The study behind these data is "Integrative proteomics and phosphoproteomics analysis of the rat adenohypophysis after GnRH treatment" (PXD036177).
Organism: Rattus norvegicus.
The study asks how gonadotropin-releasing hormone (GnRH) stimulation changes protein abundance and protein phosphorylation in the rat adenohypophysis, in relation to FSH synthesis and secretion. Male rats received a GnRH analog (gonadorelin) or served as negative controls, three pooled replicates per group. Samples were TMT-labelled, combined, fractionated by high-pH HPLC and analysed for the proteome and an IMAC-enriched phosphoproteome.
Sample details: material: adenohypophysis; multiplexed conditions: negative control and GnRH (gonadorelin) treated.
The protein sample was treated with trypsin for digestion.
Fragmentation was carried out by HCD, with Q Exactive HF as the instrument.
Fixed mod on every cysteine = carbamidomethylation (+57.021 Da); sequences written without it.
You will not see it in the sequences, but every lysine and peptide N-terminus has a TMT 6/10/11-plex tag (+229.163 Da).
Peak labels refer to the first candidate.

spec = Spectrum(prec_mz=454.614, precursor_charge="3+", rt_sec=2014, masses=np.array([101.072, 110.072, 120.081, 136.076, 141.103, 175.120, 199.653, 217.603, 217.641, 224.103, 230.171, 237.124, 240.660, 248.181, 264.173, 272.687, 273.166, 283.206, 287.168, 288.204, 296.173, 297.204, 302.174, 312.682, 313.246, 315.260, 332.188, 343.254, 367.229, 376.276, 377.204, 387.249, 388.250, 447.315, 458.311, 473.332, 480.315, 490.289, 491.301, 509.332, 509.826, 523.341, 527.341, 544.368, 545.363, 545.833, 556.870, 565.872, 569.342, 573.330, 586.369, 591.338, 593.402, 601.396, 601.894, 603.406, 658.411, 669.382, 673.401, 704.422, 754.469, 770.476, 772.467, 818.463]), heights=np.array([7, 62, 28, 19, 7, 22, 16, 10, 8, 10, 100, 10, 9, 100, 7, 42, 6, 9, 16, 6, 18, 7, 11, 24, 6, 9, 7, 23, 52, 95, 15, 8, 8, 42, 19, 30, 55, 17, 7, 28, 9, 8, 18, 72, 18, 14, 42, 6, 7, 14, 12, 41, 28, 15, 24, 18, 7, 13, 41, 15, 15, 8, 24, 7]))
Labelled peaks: 376.28 (y1 +K), 447.32 (y2 +A), 544.37 (y3 +P), 272.69 (y3^2+), 658.41 (y4 +N), 377.20 (b1 +M(ox)), 490.29 (b2 +L), 591.34 (b3 +T), 704.42 (b4 +I), 818.46 (b5 +N), 527.34 (y3-NH3), 264.17 (y3-NH3^2+), 754.47 (y5-NH3), 573.33 (b3-H2O), 230.17 (cleaved tag)
Candidates:
* M(ox)LTINPAK - 0.99
PTMs: oxidation on M1
Chemical formula: C55[13C]8H110N12[15N]2O16S
Share of listed intensity explained: 35%
Precursor neutral mass: 1360.820 Da
Stretches of unproven order: none